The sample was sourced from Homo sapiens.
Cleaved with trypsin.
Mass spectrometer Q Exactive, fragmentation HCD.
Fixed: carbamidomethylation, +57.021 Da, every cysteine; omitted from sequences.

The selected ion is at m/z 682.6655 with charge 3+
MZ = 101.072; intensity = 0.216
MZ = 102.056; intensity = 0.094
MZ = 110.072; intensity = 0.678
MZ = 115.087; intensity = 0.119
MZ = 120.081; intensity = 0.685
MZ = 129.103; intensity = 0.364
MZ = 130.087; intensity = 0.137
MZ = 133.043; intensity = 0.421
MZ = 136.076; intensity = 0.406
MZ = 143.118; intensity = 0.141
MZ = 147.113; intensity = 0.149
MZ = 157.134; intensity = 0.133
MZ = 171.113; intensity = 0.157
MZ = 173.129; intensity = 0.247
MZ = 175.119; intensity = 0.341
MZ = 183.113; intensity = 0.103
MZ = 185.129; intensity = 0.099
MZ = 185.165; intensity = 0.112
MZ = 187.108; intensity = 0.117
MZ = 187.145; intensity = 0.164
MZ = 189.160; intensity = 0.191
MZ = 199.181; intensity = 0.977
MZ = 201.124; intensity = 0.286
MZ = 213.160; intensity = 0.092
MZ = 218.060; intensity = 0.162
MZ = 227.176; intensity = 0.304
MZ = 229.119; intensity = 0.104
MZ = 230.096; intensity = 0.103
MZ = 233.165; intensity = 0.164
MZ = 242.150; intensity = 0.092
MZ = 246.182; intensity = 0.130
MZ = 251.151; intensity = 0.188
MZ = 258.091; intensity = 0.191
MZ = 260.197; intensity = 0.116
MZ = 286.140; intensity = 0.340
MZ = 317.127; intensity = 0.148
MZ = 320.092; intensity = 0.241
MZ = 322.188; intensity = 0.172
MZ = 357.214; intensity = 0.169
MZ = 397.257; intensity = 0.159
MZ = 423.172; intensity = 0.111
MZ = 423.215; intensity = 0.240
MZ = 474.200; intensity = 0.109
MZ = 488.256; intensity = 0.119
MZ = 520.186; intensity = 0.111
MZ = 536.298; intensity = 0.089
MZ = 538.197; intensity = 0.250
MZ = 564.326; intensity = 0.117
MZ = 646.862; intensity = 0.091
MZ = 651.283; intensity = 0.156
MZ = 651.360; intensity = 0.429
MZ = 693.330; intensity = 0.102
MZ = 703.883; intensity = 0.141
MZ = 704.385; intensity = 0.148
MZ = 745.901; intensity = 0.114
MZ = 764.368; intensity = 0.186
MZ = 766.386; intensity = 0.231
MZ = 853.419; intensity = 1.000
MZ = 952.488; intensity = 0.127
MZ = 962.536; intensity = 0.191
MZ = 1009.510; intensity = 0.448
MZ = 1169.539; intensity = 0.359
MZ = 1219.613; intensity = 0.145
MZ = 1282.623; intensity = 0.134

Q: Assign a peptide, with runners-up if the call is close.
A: ILDGM(ox)FAICGVSDSK(gg)FR
P(correct): 0.99

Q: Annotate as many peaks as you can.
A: y1 175.12; y2 322.19; y3 564.33; y4 651.36; y5 766.39; y6 853.42; y7 952.49; y8 1009.51; y9 1169.54; y10 1282.62; b2 227.18; b6 693.33; b7 764.37; a2 199.18; internal-LDG 286.14; internal-CGV 317.13; internal-DGM(ox) 320.09; internal-GM(ox)FA 423.17; imm F 120.08; imm C(cam) 133.04

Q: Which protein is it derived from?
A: Histidine--tRNA ligase, cytoplasmic (HARS1, P12081), residues 216 to 232.

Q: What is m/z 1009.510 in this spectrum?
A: m/z 1009.510 is assigned as y8, that is, the last 8 residues (GVSDSKFR), charge 1+.

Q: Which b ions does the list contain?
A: b2, b6 and b7.